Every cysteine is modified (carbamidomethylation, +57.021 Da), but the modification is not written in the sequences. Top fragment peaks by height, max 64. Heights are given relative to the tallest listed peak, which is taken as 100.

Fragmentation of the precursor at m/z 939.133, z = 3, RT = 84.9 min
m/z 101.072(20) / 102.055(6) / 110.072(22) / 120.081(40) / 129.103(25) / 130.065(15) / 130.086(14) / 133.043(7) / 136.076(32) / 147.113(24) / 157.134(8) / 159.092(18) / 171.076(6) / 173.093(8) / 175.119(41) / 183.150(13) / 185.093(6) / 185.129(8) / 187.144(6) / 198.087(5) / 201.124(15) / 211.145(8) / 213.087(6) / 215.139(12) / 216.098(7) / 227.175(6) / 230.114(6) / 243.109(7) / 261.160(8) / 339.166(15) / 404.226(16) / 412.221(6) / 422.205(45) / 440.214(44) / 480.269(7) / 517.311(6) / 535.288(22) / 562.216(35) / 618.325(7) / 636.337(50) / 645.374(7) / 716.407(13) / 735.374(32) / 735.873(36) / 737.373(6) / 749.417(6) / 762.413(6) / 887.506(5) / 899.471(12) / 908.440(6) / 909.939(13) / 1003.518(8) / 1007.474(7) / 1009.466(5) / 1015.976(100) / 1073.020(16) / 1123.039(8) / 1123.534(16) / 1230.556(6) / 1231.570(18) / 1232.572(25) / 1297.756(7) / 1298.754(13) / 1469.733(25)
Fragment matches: y1 175.119, y4 404.226, y8 762.413, y9 899.471, y15 1469.733, y15^2 735.374, y18^2 909.939, y20^2 1015.976, y22^2 1123.039, y20-NH3^2 1007.474, b3-H2O 339.166, b4-H2O 440.214, a1 102.055, a2 215.139, int AAS 230.114, int PDFSD 562.216, H immonium 110.072, F immonium 120.081, y15^2 M+1 735.873, y22^2 M+1 1123.534
Top candidate: Q(deam)LNTITLPDFSDPETGSVHATSVAASR
Reliability: 0.45
Not ruled out: QLNTITLPDFSDPETGSVHATSVAASR isolated at M+1 (0.35); QLN(deam)TITLPDFSDPETGSVHATSVAASR (0.10)
From protein: Tetratricopeptide repeat protein 7B (TTC7B, Q86TV6)
Location: 641-667

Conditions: The sample was prepared from Homo sapiens. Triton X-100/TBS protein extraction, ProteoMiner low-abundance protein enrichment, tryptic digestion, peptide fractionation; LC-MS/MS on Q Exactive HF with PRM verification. Sample conditions: material: kidney tissue; method: LC-MS/MS, Q Exactive HF. The digesting enzyme was trypsin. Fragmented using HCD.